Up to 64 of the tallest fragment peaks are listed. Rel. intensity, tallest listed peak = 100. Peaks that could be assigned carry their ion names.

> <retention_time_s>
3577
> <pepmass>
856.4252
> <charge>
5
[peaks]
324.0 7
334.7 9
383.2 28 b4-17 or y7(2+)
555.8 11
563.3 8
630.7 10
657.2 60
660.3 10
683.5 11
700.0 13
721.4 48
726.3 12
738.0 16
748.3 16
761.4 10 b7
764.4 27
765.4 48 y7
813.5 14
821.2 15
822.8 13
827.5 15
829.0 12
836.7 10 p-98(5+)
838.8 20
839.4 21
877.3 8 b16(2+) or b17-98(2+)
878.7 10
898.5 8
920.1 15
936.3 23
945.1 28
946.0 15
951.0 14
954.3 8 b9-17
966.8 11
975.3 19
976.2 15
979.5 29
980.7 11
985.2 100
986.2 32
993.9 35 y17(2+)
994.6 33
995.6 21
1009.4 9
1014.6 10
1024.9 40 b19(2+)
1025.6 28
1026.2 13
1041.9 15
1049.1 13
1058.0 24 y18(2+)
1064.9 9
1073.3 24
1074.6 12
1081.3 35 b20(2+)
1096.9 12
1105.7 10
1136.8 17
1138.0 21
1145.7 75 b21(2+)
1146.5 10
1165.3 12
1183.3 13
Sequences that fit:
#1 SQSPS[Phospho]PPPLPEDLEKAPVVLQPEQIVS[Phospho]EEETPPPLLTK isolated at M+2 | 55%
#2 SQSPS[Phospho]PPPLPEDLEKAPVVLQPEQIVSEEET[Phospho]PPPLLTK isolated at M+2 | 15%
#3 SQS[Phospho]PSPPPLPEDLEKAPVVLQPEQIVS[Phospho]EEETPPPLLTK isolated at M+2 | 10%
Too few site-determining ions to place the modification firmly.

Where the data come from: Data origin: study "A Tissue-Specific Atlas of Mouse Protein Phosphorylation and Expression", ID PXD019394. The sample is from Mus musculus. Conditions of this sample: run type: fraction series; material: testis; extract: phosphopeptides, SCX-IMAC enrichment; fraction: 3. The digestion used trypsin. Instrument: LTQ Orbitrap; fragmentation: CID. Low-resolution MS/MS; allow 0.5 m/z on fragment masses.